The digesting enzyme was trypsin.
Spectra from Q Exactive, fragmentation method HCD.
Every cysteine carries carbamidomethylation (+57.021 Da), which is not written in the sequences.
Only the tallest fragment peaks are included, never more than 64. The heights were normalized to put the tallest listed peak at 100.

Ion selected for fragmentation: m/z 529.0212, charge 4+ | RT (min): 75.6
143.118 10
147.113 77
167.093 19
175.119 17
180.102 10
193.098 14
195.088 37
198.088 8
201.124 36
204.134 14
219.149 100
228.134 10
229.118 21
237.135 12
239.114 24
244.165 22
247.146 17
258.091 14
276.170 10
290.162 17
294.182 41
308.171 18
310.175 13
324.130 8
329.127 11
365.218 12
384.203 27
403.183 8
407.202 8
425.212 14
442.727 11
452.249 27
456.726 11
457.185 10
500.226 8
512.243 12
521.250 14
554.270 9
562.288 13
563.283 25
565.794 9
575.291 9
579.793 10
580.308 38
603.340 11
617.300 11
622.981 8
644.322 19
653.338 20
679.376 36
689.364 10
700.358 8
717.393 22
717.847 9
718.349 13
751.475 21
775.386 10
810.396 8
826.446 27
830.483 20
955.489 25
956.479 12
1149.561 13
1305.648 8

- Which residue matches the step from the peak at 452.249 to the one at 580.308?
  It works out to 128.059, which fits glutamine (Q) (residue mass 128.059).

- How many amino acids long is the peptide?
  Number of residues: 19.

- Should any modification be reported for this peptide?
  No, nothing to report.

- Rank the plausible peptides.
  1) FVHTSVHGVGHEFVQSAFK (confidence 99%)

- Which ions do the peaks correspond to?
  y(1)	147.113
HG-CO internal	167.093
HG internal	195.088
a(2)	219.149
VQ internal	228.134
VH internal	237.135
HT internal	239.114
b(2)	247.146
y(2)-H2O	276.170
y(2)	294.182
GHE internal	324.130
y(3)	365.218
b(3)	384.203
VHTS internal	425.212
y(4)	452.249
b(5)-H2O	554.270
y(5)-NH3	563.283
y(10)++	575.291
b(11)++	579.793
y(5)	580.308
y(17)+++	622.981
b(12)++	644.322
y(12)++	653.338
y(6)	679.376
b(13)++	717.847
b(13)++ M+1	718.349
y(7)	826.446
y(8)	955.489
y(10)	1149.561
y(12)	1305.648